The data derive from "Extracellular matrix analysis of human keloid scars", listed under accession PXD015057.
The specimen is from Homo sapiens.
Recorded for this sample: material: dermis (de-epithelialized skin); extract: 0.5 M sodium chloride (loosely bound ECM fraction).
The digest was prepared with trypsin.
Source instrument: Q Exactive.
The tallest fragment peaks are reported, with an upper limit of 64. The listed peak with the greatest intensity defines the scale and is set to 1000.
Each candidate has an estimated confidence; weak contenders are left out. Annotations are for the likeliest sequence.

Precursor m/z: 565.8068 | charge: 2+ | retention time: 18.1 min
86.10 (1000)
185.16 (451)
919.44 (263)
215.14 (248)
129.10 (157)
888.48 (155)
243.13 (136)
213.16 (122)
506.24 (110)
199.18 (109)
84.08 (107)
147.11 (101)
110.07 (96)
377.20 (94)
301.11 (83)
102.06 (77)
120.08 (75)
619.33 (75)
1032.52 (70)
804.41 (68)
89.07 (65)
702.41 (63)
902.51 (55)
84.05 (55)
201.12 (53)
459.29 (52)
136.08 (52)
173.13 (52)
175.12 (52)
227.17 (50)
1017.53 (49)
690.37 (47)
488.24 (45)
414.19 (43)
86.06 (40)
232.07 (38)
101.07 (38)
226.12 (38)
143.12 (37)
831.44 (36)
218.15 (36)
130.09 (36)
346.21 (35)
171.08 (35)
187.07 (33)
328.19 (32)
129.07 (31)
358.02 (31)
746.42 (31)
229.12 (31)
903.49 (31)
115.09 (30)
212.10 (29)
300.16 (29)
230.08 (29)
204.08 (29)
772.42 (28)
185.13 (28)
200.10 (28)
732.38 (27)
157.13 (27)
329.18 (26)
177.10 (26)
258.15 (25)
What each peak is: y1 at 147.11, y2 at 218.15, y3 at 346.21, y4 at 459.29, y7 at 702.41, y9 at 888.48, y10 at 1017.53, b2 at 243.13, b3 at 300.16, y1-H2O at 129.10, y1-NH3 at 130.09, y2-NH3 at 201.12, y3-NH3 at 329.18, a2 at 215.14, imm E-H2O at 84.05, imm K-NH3 at 84.08, imm L/I at 86.10, imm Q at 101.07, imm E at 102.06
Potential peptides:
1. IEGEGSVLQAK 99%
PTMs: none | Chemical formula: C48H83N13O18 | Intensity explained: 46% | Species: Homo sapiens | Measured neutral mass: 1129.599 Da
Likely co-fragmented peptide: VLDNAIETEK (2+), giving b2 at 213.16, y3 at 377.20, y4 at 506.24, y5 at 619.33, y6 at 690.37, y7 at 804.41, y8 at 919.44, y9 at 1032.52